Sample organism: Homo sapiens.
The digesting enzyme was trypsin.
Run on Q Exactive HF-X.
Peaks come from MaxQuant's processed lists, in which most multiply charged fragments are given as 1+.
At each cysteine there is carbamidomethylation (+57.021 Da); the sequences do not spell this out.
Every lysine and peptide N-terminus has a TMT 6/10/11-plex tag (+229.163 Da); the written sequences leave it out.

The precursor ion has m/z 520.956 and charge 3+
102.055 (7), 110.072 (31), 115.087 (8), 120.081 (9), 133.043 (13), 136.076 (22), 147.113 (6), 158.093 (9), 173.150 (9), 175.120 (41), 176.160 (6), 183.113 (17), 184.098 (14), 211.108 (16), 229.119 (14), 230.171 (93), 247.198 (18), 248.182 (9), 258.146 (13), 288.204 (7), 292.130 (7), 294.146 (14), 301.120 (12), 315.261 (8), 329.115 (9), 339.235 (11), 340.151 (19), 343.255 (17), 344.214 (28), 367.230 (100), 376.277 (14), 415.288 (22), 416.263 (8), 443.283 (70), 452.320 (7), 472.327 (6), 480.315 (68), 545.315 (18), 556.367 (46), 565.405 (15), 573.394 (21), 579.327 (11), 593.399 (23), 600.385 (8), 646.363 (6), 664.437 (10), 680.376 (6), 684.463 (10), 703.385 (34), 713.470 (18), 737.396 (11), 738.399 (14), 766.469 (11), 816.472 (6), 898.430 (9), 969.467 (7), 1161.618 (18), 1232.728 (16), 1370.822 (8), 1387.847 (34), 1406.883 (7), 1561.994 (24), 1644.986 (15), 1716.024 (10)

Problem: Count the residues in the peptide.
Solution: Length: 11 residues.

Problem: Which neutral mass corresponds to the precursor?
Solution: Neutral mass = 3 × (m/z − 1.00728) = 1559.846 Da.

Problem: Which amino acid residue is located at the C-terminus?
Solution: R = arginine.

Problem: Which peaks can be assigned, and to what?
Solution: y1 +R = 175.120; y2 +L = 288.204; y3 +Q = 416.263; y4 +Y = 579.327; y5 +T = 680.376; y6 +G = 737.396; b1 +H = 367.230; b2 +L = 480.315; b3 +L = 593.399; b4 +A = 664.437; y1-NH3 = 158.093; a1 = 339.235; a2 = 452.320; a3 = 565.405; imm. H = 110.072; imm. C(cam) = 133.043; imm. Y = 136.076; tag ion = 230.171

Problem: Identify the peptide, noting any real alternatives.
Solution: {"HLLACGTYQLR": "near certain, 99%"}

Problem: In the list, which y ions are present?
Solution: y1, y2, y3, y4, y5 and y6.

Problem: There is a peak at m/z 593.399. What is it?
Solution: Peak m/z 593.399 -> b3: the first 3 residues (HLL), charge 1+.